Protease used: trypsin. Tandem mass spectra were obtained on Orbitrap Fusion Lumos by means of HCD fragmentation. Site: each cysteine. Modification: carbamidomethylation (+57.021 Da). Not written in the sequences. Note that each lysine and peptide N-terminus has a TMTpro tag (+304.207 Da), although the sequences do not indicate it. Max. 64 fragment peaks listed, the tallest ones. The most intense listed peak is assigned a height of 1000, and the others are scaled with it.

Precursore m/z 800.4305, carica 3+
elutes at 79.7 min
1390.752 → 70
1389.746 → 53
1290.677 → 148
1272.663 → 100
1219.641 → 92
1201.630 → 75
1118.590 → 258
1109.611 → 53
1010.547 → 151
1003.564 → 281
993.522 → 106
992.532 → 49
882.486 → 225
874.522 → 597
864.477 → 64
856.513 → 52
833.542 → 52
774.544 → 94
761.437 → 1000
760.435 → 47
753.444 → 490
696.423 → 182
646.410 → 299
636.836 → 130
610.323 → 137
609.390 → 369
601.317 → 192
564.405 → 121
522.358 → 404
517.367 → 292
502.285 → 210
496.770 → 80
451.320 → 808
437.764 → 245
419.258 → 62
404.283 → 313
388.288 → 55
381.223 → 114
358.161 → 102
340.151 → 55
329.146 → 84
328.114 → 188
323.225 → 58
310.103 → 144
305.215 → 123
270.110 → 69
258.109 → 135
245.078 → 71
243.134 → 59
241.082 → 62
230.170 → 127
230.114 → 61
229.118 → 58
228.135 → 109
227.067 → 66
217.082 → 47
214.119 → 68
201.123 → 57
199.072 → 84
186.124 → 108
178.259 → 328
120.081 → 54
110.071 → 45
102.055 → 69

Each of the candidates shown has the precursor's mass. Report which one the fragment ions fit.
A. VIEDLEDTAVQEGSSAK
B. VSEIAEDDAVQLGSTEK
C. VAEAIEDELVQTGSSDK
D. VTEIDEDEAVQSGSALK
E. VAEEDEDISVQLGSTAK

Candidate A. b and y ions matched in the spectrum: 18 for A, 2 for B, 2 for C, 3 for D and 3 for E.

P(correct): 99%
Labelled peaks: 451.320 (y_1 +K), 522.358 (y_2 +A), 609.390 (y_3 +S), 696.423 (y_4 +S), 753.444 (y_5 +G), 882.486 (y_6 +E), 1010.547 (y_7 +Q), 1109.611 (y_8 +V), 404.283 (b_1 +V), 517.367 (b_2 +I), 646.410 (b_3 +E), 761.437 (b_4 +D), 874.522 (b_5 +L), 1003.564 (b_6 +E), 1118.590 (b_7 +D), 1219.641 (b_8 +T), 1290.677 (b_9 +A), 1389.746 (b_10 +V), 864.477 (y_6-H2O), 992.532 (y_7-H2O), 993.522 (y_7-NH3), 496.770 (y_7-H2O++), 856.513 (b_5-H2O), 1201.630 (b_8-H2O), 1272.663 (b_9-H2O), 199.072 (internal DT-H2O), 201.123 (internal DL-CO), 217.082 (internal DT), 227.067 (internal ED-H2O), 228.135 (internal VQ), 229.118 (internal DL), 230.114 (internal QE-CO), 243.134 (internal IE), 245.078 (internal ED), 258.109 (internal QE), 340.151 (internal IED-H2O), 358.161 (internal IED), 102.055 (imm(E)), 305.215 (cleaved tag), 1390.752 (b_10 M+1)